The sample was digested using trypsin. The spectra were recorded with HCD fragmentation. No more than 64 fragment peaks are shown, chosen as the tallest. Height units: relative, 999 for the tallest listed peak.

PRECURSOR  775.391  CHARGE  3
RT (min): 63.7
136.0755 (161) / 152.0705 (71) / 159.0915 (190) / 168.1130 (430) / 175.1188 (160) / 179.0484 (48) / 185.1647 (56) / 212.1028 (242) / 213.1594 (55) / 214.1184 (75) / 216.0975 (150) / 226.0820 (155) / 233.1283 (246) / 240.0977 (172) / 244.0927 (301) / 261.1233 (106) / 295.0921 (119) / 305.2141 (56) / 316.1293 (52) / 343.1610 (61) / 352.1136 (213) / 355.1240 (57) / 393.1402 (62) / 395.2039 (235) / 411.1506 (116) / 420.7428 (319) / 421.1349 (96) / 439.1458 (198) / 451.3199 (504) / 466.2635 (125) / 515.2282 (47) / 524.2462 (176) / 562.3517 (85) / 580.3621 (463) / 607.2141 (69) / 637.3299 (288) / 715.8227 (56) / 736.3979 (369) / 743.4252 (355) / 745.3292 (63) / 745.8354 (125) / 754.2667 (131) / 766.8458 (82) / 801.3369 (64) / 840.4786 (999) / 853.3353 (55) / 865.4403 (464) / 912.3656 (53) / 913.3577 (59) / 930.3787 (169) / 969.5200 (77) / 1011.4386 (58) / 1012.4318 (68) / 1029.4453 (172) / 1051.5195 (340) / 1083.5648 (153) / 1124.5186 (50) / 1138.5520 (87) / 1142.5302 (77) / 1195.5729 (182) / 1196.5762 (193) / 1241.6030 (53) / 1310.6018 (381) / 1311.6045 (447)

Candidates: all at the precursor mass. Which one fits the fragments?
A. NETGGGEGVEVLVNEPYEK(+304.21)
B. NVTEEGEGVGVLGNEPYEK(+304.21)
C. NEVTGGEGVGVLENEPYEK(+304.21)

Option A, NETGGGEGVEVLVNEPYEK(+304.21).

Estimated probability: 99%
Matched peaks: 136.0755 -> immonium Y, 185.1647 -> int(VL-CO), 213.1594 -> int(VL), 214.1184 -> int(VN), 216.0975 -> a2, 226.0820 -> b2-H2O, 233.1283 -> int(PY-CO), 244.0927 -> b2, 261.1233 -> int(PY), 305.2141 -> tag ion, 343.1610 -> int(VNE), 420.7428 -> y4++, 451.3199 -> y1, 562.3517 -> y2-H2O, 580.3621 -> y2, 743.4252 -> y3, 801.3369 -> b9, 840.4786 -> y4, 912.3656 -> b10-H2O, 913.3577 -> b10-NH3, 930.3787 -> b10, 969.5200 -> y5, 1011.4386 -> b11-H2O, 1029.4453 -> b11, 1083.5648 -> y6, 1124.5186 -> b12-H2O, 1142.5302 -> b12, 1241.6030 -> b13